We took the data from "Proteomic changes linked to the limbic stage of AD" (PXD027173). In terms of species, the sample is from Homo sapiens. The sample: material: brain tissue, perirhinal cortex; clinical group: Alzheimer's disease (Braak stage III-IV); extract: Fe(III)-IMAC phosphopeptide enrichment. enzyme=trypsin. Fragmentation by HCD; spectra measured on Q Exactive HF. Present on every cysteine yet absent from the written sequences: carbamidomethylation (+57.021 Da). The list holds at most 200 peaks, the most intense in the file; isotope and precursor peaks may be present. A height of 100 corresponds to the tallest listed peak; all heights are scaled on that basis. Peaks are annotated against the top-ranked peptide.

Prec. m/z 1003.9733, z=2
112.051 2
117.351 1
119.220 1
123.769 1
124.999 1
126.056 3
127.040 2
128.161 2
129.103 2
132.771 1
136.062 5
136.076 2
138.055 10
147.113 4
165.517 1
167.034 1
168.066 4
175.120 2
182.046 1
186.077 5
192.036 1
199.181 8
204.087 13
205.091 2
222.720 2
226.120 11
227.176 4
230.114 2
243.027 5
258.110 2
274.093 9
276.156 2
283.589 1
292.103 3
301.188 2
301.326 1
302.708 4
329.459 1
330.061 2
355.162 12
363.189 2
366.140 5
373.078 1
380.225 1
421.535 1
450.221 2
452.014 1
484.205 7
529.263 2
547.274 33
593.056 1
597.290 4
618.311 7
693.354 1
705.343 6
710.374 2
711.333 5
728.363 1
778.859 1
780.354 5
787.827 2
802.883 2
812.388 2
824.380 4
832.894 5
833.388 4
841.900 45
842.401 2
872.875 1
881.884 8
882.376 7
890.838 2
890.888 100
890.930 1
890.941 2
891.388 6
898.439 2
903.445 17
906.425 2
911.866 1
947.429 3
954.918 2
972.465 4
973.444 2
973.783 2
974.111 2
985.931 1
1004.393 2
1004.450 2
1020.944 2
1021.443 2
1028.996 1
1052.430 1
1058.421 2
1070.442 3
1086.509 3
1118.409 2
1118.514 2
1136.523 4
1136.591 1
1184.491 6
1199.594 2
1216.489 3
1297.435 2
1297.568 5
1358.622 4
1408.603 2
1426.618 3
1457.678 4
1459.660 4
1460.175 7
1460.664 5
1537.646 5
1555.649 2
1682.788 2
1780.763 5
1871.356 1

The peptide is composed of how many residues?
The peptide has 18 residues.

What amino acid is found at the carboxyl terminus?
Lysine (K).

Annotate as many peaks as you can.
147.113 → y1
276.156 → y2
363.189 → y3
450.221 → y4
547.274 → y5
618.311 → y6
705.343 → y7
903.445 → y9
1070.442 → y10
1184.491 → y11
1297.568 → y12
1426.618 → y13
1555.649 → y14
1780.763 → y16
890.888 → y16++
947.429 → y17++
227.176 → b2
710.374 → b6
129.103 → y1-H2O
529.263 → y5-H2O
972.465 → y10-H3PO4
1052.430 → y10-H2O
1086.509 → y11-H3PO4
1199.594 → y12-H3PO4
1408.603 → y13-H2O
1457.678 → y14-H3PO4
1537.646 → y14-H2O
1682.788 → y16-H3PO4
841.900 → y16-H3PO4++
881.884 → y16-H2O++
898.439 → y17-H3PO4++
693.354 → b6-NH3
199.181 → a2
226.120 → internal-PQ
230.114 → internal-QE-CO
258.110 → internal-QE
355.162 → internal-PQE
484.205 → internal-PQEE
597.290 → internal-PQEEL
711.333 → internal-PQEELN
842.401 → y16-H3PO4++ 13C
891.388 → y16++ 13C

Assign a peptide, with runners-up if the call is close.
1. IIPQEELNS[+79.9663]PTSAPSSEK (0.99)

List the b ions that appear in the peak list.
b2 and b6.

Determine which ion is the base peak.
Assignment for m/z 890.888: y16++, i.e. the last 16 residues (PQEELNSPTSAPSSEK), charge 2+.

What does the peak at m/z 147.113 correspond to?
The ion observed at m/z 147.113 is y1. It represents the last residue (K), charge 1+.

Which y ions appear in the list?
y1, y2, y3, y4, y5, y6, y7, y9, y10, y11, y12, y13, y14, y16 and y17.